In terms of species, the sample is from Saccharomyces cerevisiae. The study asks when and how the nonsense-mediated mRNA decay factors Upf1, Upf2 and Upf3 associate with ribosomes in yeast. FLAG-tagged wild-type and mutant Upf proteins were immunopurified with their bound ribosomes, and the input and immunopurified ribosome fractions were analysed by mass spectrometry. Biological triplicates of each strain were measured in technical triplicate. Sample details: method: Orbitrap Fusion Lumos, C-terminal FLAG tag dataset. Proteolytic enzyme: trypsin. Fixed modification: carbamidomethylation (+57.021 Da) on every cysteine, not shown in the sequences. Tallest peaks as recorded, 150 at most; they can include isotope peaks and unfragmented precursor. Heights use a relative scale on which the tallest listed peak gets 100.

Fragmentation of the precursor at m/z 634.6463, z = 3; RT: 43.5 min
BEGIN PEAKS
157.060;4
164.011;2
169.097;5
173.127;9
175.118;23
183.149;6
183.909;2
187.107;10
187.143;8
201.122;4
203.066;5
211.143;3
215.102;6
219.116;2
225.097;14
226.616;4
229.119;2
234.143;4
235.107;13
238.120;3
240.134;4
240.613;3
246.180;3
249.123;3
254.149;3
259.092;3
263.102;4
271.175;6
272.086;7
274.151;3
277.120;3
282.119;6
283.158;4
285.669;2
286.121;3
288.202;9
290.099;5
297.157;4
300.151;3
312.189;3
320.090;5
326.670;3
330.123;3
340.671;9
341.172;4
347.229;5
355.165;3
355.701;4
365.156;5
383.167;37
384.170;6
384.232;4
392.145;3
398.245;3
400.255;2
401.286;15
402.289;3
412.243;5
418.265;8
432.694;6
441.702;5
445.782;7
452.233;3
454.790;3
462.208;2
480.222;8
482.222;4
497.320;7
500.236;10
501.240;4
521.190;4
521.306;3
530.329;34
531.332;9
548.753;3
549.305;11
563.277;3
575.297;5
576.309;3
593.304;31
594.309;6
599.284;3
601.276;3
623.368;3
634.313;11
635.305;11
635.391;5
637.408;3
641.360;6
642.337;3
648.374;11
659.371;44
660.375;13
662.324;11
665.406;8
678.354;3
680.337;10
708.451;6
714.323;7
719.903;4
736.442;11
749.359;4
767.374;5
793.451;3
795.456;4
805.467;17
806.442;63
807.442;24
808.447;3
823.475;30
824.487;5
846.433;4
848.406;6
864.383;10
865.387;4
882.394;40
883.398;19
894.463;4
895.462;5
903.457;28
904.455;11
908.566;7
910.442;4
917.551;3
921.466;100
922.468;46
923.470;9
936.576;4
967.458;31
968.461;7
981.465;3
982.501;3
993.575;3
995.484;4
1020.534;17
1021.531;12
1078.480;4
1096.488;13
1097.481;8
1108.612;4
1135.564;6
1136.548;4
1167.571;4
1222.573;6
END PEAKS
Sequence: SHGTPLSSDVDFEEIIR 99%
Mods: none | Chemical formula: C82H128N22O30 | Theoretical neutral mass: 1900.9167 Da | Precursor error: +0.2 ppm | Share of listed intensity explained: 69% | Bond coverage: 15 of 16 | Source protein: Ribosome biogenesis ATPase RIX7 (RIX7, Q07844) | Location: 716-732 | Observed mass: 1900.917 Da | Order not fixed by the main ion series: S1-H2
Ion assignments:
ion	m/z
y7	921.47
y6	806.44
y7 iso1	922.47
y5	659.37
b9	882.39
b4	383.17
y4	530.33
b6	593.30
y7-H2O	903.46
y6 iso1	807.44
y1	175.12
b9 iso1	883.40
y8	1020.53
y3	401.29
b2	225.10
y5 iso1	660.38
internal-DF-CO	235.11
b11	1096.49
y8 iso1	1021.53
b7-H2O	662.32
y7-H2O iso1	904.46
internal-DV-CO	187.11
internal-PLSSD	500.24
b9-H2O	864.38
b7	680.34
b7++	340.67
y4 iso1	531.33
y7 iso2	923.47
internal-LS-CO	173.13
y2	288.20
b5	480.22
internal-SSD-H2O	272.09
y9	1135.56
b4 iso1	384.17
y5-H2O	641.36
b6 iso1	594.31
y2-NH3	271.18
b3	282.12
b9-H2O++	432.69
internal-PL-CO	183.15
internal-DV	215.10
b4-H2O	365.16
internal-SD	203.07
b6-H2O	575.30
internal-SSD	290.10
b9++	441.70
b8	767.37
b11-H2O	1078.48
internal-DF	263.10
b10-H2O++	482.22
b8-H2O	749.36
b7++ iso1	341.17
b9-H2O iso1	865.39
internal-LS	201.12
b6++	297.16
internal-DFEE	521.19
internal-PLSSD iso1	501.24
internal-PL	211.14
internal-EE	259.09
internal-FE	277.12
y6 iso2	808.45
y5-NH3	642.34
b5++	240.61
internal-TPL	312.19
y3 iso1	402.29
b10	981.47
internal-FE-CO	249.12
y7-H2O++	452.23
internal-DFE	392.15
b11++	548.75
b5-H2O	462.21